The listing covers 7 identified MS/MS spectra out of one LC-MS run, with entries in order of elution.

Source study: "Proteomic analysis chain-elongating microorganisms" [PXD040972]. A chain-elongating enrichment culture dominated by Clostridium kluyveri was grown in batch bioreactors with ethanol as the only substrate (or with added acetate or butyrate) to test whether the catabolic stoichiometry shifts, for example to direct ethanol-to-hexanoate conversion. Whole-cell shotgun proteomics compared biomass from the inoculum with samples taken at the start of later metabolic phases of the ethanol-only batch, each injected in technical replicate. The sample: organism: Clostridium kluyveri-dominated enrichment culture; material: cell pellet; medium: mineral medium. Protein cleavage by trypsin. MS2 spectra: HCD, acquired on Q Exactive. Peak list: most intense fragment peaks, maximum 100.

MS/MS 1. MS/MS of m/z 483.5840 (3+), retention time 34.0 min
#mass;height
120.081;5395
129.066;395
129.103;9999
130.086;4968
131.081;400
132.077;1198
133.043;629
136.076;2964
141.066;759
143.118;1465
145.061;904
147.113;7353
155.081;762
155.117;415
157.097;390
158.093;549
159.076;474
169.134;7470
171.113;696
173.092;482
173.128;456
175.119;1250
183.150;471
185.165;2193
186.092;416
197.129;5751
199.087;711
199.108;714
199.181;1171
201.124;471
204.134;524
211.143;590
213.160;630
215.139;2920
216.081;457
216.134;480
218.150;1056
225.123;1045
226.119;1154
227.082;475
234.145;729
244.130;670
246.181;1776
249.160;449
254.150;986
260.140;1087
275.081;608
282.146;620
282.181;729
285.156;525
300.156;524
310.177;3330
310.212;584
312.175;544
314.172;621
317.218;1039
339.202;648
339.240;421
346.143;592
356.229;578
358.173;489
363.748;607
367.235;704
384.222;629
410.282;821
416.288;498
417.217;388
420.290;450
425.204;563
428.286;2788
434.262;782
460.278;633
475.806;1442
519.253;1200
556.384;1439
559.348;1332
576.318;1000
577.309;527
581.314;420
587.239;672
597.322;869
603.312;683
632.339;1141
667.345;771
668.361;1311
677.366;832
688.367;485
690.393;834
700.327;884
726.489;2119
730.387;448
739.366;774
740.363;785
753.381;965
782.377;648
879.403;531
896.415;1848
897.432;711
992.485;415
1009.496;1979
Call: SGVPVINDNKDYK (confidence 0.99)
Order not shown by the fragments: S1-G2, P4-V5, N9-K10
Fragment annotation: 129.103 -> y1-H2O, 147.113 -> y1, 130.086 -> y1-NH3, 310.177 -> y2, 136.076 -> imm(Y), 1009.496 -> y8, 896.415 -> y7, 226.119 -> b3-H2O, 254.150 -> internal GVP, 145.061 -> b2, 667.345 -> y5, 603.312 -> y10²⁺, 244.130 -> b3, 782.377 -> y6, 310.212 -> internal PVI, 425.204 -> y3, 358.173 -> internal DNK, 216.134 -> a3

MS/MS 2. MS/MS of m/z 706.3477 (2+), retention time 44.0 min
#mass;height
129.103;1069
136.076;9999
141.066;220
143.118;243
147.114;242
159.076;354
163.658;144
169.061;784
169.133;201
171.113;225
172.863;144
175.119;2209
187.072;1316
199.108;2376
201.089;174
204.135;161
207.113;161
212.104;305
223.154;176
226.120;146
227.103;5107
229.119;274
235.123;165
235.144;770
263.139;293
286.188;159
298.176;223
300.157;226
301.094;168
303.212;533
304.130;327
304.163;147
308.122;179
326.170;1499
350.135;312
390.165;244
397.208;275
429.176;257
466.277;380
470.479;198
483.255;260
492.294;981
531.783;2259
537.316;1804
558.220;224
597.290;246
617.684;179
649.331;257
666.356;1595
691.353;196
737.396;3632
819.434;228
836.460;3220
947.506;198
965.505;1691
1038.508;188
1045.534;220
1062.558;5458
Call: EGYPEVAEAYKR (confidence 0.99)
Order not shown by the fragments: E1-G2
Fragment annotation: 136.076 -> imm(Y), 1062.558 -> y9, 227.103 -> internal PE, 737.396 -> y6, 836.460 -> y7, 199.108 -> internal PE-CO, 531.783 -> y9²⁺, 175.119 -> y1, 537.316 -> y4, 965.505 -> y8, 666.356 -> y5, 326.170 -> internal PEV, 187.072 -> b2, 169.061 -> b2-H2O, 303.212 -> y2, 466.277 -> y3, 159.076 -> a2, 350.135 -> b3, 397.208 -> internal PEVA, 229.119 -> internal EV, 483.255 -> y8²⁺, 649.331 -> y5-NH3, 429.176 -> b4-H2O, 597.290 -> internal PEVAEA, 390.165 -> internal YPE, 143.118 -> internal VA-CO, 819.434 -> y7-NH3, 300.157 -> internal EVA, 171.113 -> internal VA, 558.220 -> b5-H2O, 1045.534 -> y9-NH3, 201.089 -> internal AE, 286.188 -> y2-NH3

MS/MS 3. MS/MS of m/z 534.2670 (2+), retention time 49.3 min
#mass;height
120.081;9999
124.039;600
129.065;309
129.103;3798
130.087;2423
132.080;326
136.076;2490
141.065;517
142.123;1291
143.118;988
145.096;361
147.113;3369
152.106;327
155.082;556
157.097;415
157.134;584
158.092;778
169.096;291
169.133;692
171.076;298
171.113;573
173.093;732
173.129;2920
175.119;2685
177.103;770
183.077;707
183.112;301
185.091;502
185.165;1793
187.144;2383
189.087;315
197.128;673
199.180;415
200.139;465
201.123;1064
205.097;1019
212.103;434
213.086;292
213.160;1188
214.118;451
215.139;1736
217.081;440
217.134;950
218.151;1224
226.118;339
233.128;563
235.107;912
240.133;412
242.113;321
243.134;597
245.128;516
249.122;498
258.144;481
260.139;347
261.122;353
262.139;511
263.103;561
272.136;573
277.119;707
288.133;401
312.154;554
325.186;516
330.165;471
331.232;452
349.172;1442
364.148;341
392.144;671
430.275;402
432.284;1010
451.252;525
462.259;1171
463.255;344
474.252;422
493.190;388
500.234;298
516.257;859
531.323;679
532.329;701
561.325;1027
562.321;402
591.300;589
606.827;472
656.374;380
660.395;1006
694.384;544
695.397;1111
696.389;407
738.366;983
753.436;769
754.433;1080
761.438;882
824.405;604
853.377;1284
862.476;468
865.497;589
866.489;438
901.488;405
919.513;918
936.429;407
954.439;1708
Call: ITDFELSDK (confidence 0.99)
Order not shown by the fragments: none
Fragment annotation: 120.081 -> imm(F), 129.103 -> y1-H2O, 147.113 -> y1, 130.087 -> y1-NH3, 187.144 -> a2, 215.139 -> b2, 954.439 -> y8, 349.172 -> y3, 462.259 -> y4, 738.366 -> y6, 197.128 -> b2-H2O, 392.144 -> internal DFE, 591.300 -> y5, 312.154 -> b3-H2O, 262.139 -> y2, 330.165 -> b3, 936.429 -> y8-H2O, 493.190 -> internal TDFE, 364.148 -> internal TDF

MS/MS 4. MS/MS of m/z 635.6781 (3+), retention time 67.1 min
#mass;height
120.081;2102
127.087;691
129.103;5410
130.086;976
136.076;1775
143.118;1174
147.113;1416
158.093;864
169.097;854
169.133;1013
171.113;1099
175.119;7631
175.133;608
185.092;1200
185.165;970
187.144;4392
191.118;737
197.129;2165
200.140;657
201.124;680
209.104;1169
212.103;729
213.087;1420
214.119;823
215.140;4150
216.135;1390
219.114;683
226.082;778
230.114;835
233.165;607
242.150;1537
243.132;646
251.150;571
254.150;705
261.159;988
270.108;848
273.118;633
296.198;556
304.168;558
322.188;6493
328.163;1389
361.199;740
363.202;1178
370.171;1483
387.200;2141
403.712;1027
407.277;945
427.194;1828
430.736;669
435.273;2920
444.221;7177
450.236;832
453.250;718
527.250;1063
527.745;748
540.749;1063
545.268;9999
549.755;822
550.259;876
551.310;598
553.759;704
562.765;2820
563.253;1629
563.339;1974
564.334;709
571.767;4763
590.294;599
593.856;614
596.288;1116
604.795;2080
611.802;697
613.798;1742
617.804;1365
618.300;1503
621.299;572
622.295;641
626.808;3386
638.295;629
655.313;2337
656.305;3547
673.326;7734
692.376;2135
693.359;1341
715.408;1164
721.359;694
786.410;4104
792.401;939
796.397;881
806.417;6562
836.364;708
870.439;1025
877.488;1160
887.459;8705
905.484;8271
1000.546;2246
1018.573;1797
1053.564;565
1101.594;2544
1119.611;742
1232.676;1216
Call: IAHIQENVLTIQTGPDR (confidence 0.99)
Order not shown by the fragments: I1-H3, Q5-E6, P15-D16
Fragment annotation: 545.268 -> y5, 887.459 -> y8, 905.484 -> b8, 673.326 -> y6, 175.119 -> y1, 444.221 -> y4, 806.417 -> b7, 322.188 -> b3, 187.144 -> internal LT-CO, 215.140 -> internal LT, 786.410 -> y7, 656.305 -> y6-NH3, 435.273 -> b4, 655.313 -> y6-H2O, 1000.546 -> y9, 197.129 -> internal LT-H2O, 387.200 -> y3, 692.376 -> b6, 427.194 -> y4-NH3, 1018.573 -> b9, 242.150 -> internal IQ, 370.171 -> y3-NH3, 213.087 -> internal PD, 328.163 -> y6-H2O²⁺, 185.092 -> internal PD-CO, 209.104 -> internal AH, 877.488 -> a8, 403.712 -> b7²⁺, 870.439 -> y8-NH3, 407.277 -> a4, 158.093 -> y1-NH3, 270.108 -> internal GPD, 230.114 -> internal QT, 214.119 -> internal NV, 1119.611 -> b10, 212.103 -> internal QT-H2O, 453.250 -> b8²⁺, 273.118 -> y2-NH3, 551.310 -> b10-H2O²⁺, 251.150 -> internal HI

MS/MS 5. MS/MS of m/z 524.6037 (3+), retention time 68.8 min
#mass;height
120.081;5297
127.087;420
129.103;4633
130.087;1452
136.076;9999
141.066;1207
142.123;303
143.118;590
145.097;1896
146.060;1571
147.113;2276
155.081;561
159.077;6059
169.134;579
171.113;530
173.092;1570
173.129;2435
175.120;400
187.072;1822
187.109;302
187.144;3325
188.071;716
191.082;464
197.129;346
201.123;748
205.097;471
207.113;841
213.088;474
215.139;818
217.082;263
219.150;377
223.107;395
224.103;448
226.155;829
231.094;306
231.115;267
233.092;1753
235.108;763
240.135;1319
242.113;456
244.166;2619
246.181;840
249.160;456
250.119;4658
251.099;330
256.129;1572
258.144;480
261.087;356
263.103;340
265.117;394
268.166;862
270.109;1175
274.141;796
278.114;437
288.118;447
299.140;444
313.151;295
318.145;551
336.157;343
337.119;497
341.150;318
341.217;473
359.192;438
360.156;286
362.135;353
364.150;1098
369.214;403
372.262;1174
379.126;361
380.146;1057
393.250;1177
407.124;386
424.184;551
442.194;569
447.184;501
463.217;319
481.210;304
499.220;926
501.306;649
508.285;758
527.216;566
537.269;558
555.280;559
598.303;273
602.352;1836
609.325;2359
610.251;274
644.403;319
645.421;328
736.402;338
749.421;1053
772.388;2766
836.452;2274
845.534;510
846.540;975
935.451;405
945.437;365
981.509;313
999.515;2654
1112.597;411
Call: DATATIYSFTEKPK (confidence 0.99)
Order not shown by the fragments: D1-A2, A4-T5
Fragment annotation: 136.076 -> imm(Y), 159.077 -> a2, 120.081 -> imm(F), 129.103 -> y1-H2O, 999.515 -> y8, 244.166 -> y2, 147.113 -> y1, 836.452 -> y7, 602.352 -> y5, 187.072 -> b2, 256.129 -> internal TAT-H2O, 130.087 -> y1-NH3, 270.109 -> b3-H2O, 372.262 -> y3, 749.421 -> y6, 499.220 -> internal YSFT, 226.155 -> y2-H2O, 274.141 -> internal TAT, 501.306 -> y4, 442.194 -> b5-H2O, 555.280 -> b6-H2O, 318.145 -> internal SFT-H2O, 288.118 -> b3, 359.192 -> internal TEK, 1112.597 -> y9, 336.157 -> internal SFT, 981.509 -> y8-H2O

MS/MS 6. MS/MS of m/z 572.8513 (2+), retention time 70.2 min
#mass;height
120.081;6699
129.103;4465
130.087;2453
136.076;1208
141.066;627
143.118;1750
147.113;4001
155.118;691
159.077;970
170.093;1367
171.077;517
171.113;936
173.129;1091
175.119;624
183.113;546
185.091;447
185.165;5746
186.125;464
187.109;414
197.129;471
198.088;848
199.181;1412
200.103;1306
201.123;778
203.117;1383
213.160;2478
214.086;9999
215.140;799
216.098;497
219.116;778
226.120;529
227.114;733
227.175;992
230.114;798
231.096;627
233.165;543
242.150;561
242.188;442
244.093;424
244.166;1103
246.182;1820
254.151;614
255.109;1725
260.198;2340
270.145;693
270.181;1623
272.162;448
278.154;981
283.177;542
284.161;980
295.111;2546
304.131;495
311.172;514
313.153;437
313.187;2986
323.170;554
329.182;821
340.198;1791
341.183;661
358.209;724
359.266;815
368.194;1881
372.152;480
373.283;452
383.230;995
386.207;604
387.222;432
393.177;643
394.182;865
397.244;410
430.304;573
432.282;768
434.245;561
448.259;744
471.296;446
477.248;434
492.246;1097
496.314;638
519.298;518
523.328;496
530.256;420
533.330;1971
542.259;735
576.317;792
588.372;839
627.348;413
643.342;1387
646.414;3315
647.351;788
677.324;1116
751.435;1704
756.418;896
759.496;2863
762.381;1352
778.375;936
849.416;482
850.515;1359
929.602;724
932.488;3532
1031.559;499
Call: GGTGLIITSVVK (confidence 0.99)
Order not shown by the fragments: G1-T3, G4-L5, S9-V10
Fragment annotation: 129.103 -> y1-H2O, 147.113 -> y1, 646.414 -> y6, 759.496 -> y7, 130.087 -> y1-NH3, 533.330 -> y5, 368.194 -> b5-H2O, 246.182 -> y2, 255.109 -> b4-H2O, 198.088 -> b3-H2O, 432.282 -> y4, 358.209 -> a5, 929.602 -> y9, 386.207 -> b5, 216.098 -> b3
Looks chimeric with: IVGIDAGAGIMK, 2+, precursor 572.82. Ions: 213.160 -> b2, 270.181 -> b3, 278.154 -> y2, 448.259 -> y4, 519.298 -> y5, 576.317 -> y6, 647.351 -> y7, 762.381 -> y8, 932.488 -> y10, 1031.559 -> y11

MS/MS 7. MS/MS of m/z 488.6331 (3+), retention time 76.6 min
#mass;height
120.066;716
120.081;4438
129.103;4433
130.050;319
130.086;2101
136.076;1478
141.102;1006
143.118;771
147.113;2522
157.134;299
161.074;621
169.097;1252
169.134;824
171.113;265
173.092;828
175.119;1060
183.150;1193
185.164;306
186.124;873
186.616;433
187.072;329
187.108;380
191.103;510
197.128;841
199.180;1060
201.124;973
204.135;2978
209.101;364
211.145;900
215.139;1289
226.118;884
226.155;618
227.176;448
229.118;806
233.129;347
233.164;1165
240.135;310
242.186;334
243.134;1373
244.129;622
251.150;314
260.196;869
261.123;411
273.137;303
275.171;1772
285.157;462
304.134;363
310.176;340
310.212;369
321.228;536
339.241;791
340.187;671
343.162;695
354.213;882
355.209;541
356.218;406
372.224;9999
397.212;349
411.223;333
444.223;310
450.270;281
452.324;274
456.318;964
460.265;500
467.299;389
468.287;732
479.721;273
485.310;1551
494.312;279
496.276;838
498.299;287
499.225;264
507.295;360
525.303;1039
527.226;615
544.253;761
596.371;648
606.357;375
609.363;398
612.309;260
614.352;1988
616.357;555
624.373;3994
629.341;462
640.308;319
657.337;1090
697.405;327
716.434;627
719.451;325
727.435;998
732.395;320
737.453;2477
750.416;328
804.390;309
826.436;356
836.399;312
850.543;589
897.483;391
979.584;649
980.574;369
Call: KPIEGVLLEIPAGK (confidence 0.99)
Order not shown by the fragments: K1-P2
Fragment annotation: 372.224 -> y4, 129.103 -> y1-H2O, 624.373 -> b6, 204.135 -> y2, 147.113 -> y1, 737.453 -> b7, 130.086 -> y1-NH3, 614.352 -> y6, 275.171 -> y3, 485.310 -> y5, 243.134 -> internal IE, 215.139 -> internal IE-CO, 169.097 -> internal PA, 183.150 -> internal PI-CO, 199.180 -> internal LL-CO, 525.303 -> b5, 141.102 -> internal PA-CO, 727.435 -> y7, 211.145 -> internal PI, 226.118 -> internal PAG, 354.213 -> y4-H2O, 186.124 -> y2-H2O, 496.276 -> internal PIEGV, 339.241 -> b3, 468.287 -> b4, 340.187 -> internal PIE, 979.584 -> b9, 226.155 -> b2, 850.543 -> b8, 321.228 -> b3-H2O, 227.176 -> internal LL, 186.616 -> y4²⁺, 356.218 -> internal LLE, 609.363 -> internal PIEGVL, 187.108 -> y2-NH3, 606.357 -> b6-H2O, 507.295 -> b5-H2O, 411.223 -> internal EIPA, 187.072 -> internal EG, 719.451 -> b7-H2O, 450.270 -> b4-H2O